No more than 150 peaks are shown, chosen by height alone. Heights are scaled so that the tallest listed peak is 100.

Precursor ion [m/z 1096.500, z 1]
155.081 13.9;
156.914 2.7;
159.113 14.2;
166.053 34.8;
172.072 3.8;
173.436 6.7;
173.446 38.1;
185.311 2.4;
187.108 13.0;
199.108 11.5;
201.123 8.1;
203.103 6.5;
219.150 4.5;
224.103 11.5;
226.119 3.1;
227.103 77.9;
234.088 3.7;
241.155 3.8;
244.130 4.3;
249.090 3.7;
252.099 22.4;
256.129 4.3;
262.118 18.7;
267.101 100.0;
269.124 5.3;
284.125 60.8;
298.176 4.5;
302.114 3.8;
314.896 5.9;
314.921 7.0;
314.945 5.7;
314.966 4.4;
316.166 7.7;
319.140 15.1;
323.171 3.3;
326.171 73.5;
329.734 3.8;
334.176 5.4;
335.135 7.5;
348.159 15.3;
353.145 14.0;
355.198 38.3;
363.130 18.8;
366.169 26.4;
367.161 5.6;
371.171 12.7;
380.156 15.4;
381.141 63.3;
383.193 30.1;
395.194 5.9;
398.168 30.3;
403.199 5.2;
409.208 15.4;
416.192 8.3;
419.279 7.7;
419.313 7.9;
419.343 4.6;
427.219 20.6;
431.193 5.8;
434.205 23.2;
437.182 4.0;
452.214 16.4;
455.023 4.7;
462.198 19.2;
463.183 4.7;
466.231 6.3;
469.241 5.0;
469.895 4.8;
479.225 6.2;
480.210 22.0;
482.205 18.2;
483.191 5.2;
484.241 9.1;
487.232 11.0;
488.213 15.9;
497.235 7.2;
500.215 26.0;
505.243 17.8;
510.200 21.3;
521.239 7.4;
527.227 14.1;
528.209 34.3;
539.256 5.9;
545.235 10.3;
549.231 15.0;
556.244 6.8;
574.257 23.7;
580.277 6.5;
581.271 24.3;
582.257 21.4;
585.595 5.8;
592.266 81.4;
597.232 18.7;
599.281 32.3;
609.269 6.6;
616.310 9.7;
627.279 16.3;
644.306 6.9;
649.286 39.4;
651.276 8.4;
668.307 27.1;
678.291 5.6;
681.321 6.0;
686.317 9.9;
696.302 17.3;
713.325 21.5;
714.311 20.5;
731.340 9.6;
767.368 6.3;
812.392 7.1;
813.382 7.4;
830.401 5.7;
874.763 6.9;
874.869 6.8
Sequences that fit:
1. SVFNGPEVTM(ox), firm
Molecular formula: C47H73N11O17S
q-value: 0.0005
Neutral mass: 1095.493 Da
Order not shown by the fragments: S1-V2, P6-E7
Peak assignments:
ion	m/z
y2+	267.101
y5+	592.266
internal-PEV	326.171
internal-GPE	284.125
y6+	649.286
y1+	166.053
internal-NGPE	398.168
internal-GPEV	383.193
y3+	366.169
y5-H2O+	574.257
b7-H2O+	713.325
internal-PEVT	427.219
b7-NH3+	714.311
b5+	505.243
b5-NH3+	488.213
y3-H2O+	348.159
internal-FNG	319.140
a2+	159.113
b2+	187.108
b5-H2O+	487.232
b7+	731.340
internal-FNGP	416.192
b8-NH3+	813.382
b8-H2O+	812.392
y2-CH4SO+	203.103
b8+	830.401
b3+	334.176
internal-NGP	269.124
y2-H2O+	249.090

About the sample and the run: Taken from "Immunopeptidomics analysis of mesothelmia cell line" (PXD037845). The analysed material came from Homo sapiens. HLA class I immunopeptidome of a patient-derived epithelioid mesothelioma cell line, explored to find candidate tumor antigens (cancer testis antigens, endogenous retrovirus-derived and modified peptides) for vaccines. HLA-I peptides were immunoprecipitated from one cell line and fractionated into 10 pooled RP-HPLC fractions, each analysed by LC-MS/MS. Cryomilled cells lysed in IGEPAL buffer; HLA-I complexes captured with W6/32 antibody, eluted with 10% acetic acid, RP-HPLC fractionated into 48 fractions concatenated to 10; nanoLC C18 Orbitrap Fusion DDA, HCD, no enzyme. The samples were not digested with a protease. Instrument used: Orbitrap Fusion.